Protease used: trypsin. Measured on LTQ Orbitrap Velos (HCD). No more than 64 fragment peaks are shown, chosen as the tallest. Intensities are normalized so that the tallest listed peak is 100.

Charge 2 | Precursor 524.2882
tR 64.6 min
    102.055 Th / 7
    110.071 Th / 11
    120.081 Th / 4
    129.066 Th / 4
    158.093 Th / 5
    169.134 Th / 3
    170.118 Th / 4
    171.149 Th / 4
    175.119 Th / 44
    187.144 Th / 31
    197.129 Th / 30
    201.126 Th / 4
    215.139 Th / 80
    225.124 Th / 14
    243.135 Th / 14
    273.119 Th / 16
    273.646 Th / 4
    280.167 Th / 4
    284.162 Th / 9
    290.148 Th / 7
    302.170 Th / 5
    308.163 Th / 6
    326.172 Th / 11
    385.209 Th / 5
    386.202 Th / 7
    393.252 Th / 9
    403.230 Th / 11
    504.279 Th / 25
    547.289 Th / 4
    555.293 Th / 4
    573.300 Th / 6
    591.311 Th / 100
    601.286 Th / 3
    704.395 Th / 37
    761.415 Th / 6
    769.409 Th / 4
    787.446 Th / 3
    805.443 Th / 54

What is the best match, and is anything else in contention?
ELTLSTIDR [99%]

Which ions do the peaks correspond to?
591.311 → y5
215.139 → a2
805.443 → y7
175.119 → y1
704.395 → y6
504.279 → y4
273.119 → y2-NH3
225.124 → b2-H2O
243.135 → b2
326.172 → b3-H2O
403.230 → y3
284.162 → internal TLS-H2O
102.055 → a1
386.202 → y3-NH3
290.148 → y2
573.300 → y5-H2O
302.170 → internal TLS
158.093 → y1-NH3

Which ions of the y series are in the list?
y1, y2, y3, y4, y5, y6 and y7.